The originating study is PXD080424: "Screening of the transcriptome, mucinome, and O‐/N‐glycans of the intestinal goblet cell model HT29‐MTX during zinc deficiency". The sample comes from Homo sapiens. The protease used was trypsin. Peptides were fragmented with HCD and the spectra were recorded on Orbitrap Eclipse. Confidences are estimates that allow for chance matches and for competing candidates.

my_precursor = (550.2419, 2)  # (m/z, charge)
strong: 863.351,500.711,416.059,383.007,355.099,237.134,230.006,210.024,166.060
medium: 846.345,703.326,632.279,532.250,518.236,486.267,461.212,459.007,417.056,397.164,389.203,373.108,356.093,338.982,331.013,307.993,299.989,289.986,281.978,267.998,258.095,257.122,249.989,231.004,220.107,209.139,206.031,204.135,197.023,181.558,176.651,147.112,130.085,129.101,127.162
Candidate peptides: {"VHC(cam)ANGPC(cam)GK": 0.99}
Molecular formula: C43H70N16O14S2 | Error: -0.6 ppm | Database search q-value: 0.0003 | Organism: Homo sapiens | Measured neutral mass: 1098.469 Da | Order not shown by the fragments: P7-C8
Matched peaks:
129.101 y1-H2O
130.085 y1-NH3
147.112 y1
204.135 y2
209.139 a2
237.134 b2
397.164 b3
461.212 y4
500.711 y9 2+
518.236 y5
632.279 y6
703.326 y7
863.351 y8